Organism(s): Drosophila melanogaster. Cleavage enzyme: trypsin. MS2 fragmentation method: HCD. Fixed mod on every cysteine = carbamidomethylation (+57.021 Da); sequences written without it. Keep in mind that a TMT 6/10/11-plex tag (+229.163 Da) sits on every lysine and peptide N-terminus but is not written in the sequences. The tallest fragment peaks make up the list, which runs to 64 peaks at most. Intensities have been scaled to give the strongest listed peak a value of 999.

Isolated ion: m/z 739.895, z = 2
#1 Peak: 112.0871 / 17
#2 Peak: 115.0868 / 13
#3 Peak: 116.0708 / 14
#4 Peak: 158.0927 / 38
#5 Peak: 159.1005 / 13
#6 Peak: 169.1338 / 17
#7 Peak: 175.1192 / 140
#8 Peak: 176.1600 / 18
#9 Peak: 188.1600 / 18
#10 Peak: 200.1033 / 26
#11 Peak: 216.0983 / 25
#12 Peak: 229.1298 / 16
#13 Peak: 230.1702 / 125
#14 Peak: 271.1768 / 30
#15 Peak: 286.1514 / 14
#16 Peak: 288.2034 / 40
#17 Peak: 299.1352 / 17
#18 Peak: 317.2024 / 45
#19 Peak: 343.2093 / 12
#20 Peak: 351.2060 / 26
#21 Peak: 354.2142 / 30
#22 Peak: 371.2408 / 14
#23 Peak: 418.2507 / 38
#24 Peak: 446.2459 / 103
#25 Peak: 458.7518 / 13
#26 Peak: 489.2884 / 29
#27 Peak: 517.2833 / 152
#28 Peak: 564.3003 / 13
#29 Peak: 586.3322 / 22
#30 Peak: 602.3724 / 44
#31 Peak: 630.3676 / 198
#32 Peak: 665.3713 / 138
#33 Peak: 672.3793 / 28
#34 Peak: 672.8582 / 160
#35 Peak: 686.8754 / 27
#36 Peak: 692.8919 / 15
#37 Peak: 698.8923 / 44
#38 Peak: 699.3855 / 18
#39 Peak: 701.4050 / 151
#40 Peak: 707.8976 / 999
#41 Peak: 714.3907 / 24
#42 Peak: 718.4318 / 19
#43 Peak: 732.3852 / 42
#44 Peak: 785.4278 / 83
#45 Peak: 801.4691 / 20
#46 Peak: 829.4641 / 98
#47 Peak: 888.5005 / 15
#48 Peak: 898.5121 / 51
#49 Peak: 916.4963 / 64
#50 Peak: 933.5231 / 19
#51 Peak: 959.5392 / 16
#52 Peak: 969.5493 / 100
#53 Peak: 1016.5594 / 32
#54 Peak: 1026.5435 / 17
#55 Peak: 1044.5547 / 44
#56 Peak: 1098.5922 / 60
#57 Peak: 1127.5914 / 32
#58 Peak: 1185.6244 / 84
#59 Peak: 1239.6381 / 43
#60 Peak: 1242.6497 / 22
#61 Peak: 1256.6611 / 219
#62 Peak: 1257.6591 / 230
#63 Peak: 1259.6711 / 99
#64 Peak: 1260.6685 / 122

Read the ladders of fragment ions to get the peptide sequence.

The precursor has m/z 739.895 and charge 2+, which gives a neutral mass of 1477.775 Da.

Take a proton (1.007) as the start and read the b series from the N-terminus:
b1 317.2024: +316.1951 = S with the terminal +229.16
b2 446.2459: +129.0435 = E
b3 517.2833: +71.0374 = A
b4 630.3676: +113.0843 = L/I
b5 701.4050: +71.0374 = A
b6 829.4641: +128.0591 = Q
b7 916.4963: +87.0322 = S
b8 1044.5547: +128.0584 = Q
Delta (MH+ - H2O - last b): 416.22 = an unassigned stretch

Reading, N- to C-terminus: SEALAQSQ{416.22} (unresolved stretches are given as masses). Each L may be isoleucine.

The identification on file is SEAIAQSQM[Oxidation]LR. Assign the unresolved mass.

416.22 = M[Oxidation]LR (calculated 416.221)
Calculated mass 1477.776 Da; observed 1477.775 Da.

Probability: 0.99
Fragment ions: 175.1192: y1 +R; 288.2034: y2 +L; 317.2024: b1 +S; 446.2459: b2 +E; 517.2833: b3 +A; 630.3676: b4 +I; 701.4050: b5 +A; 829.4641: b6 +Q; 916.4963: b7 +S; 1044.5547: b8 +Q; 158.0927: y1-NH3; 271.1768: y2-NH3; 371.2408: y3-CH4SO; 586.3322: y5-CH4SO; 714.3907: y6-CH4SO; 785.4278: y7-CH4SO; 898.5121: y8-CH4SO; 969.5493: y9-CH4SO; 1098.5922: y10-CH4SO; 1026.5435: b8-H2O; 1127.5914: b9-CH4SO; 418.2507: a2; 489.2884: a3; 602.3724: a4; 801.4691: a6; 888.5005: a7; 1016.5594: a8; 707.8976: prec-CH4SO^2; 112.0871: imm R-NH3; 230.1702: whole tag